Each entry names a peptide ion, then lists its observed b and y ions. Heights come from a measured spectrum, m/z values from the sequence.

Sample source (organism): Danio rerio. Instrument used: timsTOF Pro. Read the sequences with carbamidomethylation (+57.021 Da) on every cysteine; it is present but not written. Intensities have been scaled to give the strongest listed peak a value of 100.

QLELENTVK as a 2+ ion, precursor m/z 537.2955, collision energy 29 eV
242.150/19 = b(2)+; 347.229/15 = y(3)+
371.193/40 = b(3)+; 461.272/42 = y(4)+
484.277/29 = b(4)+; 590.314/100 = y(5)+
703.398/32 = y(6)+; 727.362/59 = b(6)+
832.441/78 = y(7)+; 945.525/20 = y(8)+

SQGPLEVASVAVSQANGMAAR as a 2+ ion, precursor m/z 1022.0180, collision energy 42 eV
317.193/53 = y(3)+; 370.172/10 = b(4)+
448.234/29 = y(4)+; 483.256/11 = b(5)+
505.255/52 = y(5)+; 612.299/35 = b(6)+
619.298/21 = y(6)+; 690.335/52 = y(7)+
711.367/41 = b(7)+; 782.404/13 = b(8)+
818.394/20 = y(8)+; 869.436/42 = b(9)+
905.426/100 = y(9)+; 968.505/32 = b(10)+
1004.494/48 = y(10)+; 1039.542/36 = b(11)+
1075.531/33 = y(11)+; 1138.610/10 = b(12)+
1174.600/9 = y(12)+; 1225.642/14 = b(13)+
1261.632/12 = y(13)+; 1332.669/20 = y(14)+
1595.802/79 = b(17)+

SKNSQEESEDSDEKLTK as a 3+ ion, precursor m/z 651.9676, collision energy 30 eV
216.134/84 = b(2)+; 309.695/19 = y(5)++
330.177/71 = b(3)+; 361.245/51 = y(3)+
410.724/65 = y(7)++; 417.209/54 = b(4)+
489.340/19 = y(4)+; 545.268/79 = b(5)+
567.731/100 = b(10)++; 618.382/18 = y(5)+
640.796/88 = y(11)++; 668.760/53 = b(12)++
674.310/16 = b(6)+; 705.318/41 = y(12)++
733.409/32 = y(6)+; 820.441/41 = y(7)+
869.884/18 = y(15)++; 890.385/29 = b(8)+
904.395/19 = b(16)++; 1151.543/18 = y(10)+

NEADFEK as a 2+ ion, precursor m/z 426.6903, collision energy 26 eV
276.155/85 = y(2)+; 423.224/100 = y(3)+
430.157/42 = b(4)+; 538.251/62 = y(4)+
577.225/59 = b(5)+; 609.288/89 = y(5)+
738.330/84 = y(6)+